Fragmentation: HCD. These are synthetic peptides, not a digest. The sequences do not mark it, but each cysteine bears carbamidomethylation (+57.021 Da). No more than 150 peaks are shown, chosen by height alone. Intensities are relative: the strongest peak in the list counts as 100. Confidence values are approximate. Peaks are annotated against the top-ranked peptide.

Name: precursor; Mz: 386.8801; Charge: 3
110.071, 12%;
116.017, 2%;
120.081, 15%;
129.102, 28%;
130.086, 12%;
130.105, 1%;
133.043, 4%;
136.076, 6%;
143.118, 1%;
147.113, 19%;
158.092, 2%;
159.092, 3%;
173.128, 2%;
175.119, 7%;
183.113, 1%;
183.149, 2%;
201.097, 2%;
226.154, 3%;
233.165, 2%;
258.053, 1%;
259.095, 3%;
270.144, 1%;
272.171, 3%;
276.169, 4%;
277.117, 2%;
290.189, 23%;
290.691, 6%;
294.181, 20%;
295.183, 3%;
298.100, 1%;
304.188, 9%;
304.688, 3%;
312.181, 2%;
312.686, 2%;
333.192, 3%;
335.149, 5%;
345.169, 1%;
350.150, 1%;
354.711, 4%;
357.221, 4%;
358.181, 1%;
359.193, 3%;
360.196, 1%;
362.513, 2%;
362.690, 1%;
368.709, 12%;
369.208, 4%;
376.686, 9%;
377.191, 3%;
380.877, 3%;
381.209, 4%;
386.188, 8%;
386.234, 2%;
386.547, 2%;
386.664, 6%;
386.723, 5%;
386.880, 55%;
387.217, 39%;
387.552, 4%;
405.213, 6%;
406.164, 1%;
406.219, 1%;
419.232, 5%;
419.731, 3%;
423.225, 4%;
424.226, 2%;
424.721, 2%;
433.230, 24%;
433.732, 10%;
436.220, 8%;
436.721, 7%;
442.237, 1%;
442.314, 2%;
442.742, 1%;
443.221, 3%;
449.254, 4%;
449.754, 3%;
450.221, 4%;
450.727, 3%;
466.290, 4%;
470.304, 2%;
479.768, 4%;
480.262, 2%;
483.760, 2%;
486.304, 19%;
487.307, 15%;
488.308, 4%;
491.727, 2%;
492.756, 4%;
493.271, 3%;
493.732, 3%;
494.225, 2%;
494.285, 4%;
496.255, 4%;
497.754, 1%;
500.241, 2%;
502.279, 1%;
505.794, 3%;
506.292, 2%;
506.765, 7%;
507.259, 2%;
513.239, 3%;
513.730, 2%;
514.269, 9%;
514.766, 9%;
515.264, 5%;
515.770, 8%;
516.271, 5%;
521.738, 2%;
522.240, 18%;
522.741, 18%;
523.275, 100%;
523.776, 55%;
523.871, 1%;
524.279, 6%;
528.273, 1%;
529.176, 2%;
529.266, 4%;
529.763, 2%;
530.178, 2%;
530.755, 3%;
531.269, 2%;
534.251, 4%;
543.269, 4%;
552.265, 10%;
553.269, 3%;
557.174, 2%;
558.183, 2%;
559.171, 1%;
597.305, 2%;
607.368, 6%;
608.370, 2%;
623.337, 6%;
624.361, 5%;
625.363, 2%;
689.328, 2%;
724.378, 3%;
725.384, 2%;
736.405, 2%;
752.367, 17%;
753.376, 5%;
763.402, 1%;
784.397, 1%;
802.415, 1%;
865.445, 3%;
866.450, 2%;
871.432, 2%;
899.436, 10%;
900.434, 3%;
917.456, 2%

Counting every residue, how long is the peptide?
It has 9 residues.

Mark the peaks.
110.071: immonium H | 120.081: immonium F | 129.102: y1-H2O | 130.086: y1-NH3 | 130.105: y1-H2O isotope | 147.113: y1 | 173.128: a2 | 183.113: b2-H2O | 259.095: int EE | 276.169: y2-H2O | 277.117: int EF | 294.181: y2 | 295.183: y2 isotope | 304.188: b5(2+) | 304.688: b5(2+) isotope | 345.169: y5(2+) | 357.221: b3 | 368.709: b6(2+) | 369.208: b6(2+) isotope | 380.877: precursor-H2O(3+) | 381.209: precursor-NH3(3+) | 386.880: precursor(3+) | 387.217: precursor(3+) isotope | 387.552: precursor(3+) 2nd isotope | 405.213: y3-H2O | 406.164: int EEF | 406.219: y3-H2O isotope | 423.225: y3 | 424.226: y3 isotope | 424.721: b7-NH3(2+) | 433.230: b7(2+) | 433.732: b7(2+) isotope | 442.314: a4 | 470.304: b4 | 494.285: int SRIH | 497.754: b8-H2O(2+) | 506.765: b8(2+) | 514.269: y8-H2O(2+) | 514.766: y8-NH3(2+) | 515.264: y8-NH3(2+) isotope | 523.275: y8(2+) | 523.776: y8(2+) isotope | 524.279: y8(2+) 2nd isotope | 534.251: y4-H2O | 552.265: y4 | 553.269: y4 isotope | 607.368: b5 | 608.370: b5 isotope | 689.328: y5 | 736.405: b6 | 784.397: y6-H2O | 802.415: y6 | 865.445: b7 | 866.450: b7 isotope

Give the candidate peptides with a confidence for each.
ISRIHEEFK
Conf.: 0.99

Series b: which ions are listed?
b3, b4, b5, b6, b7 and b8.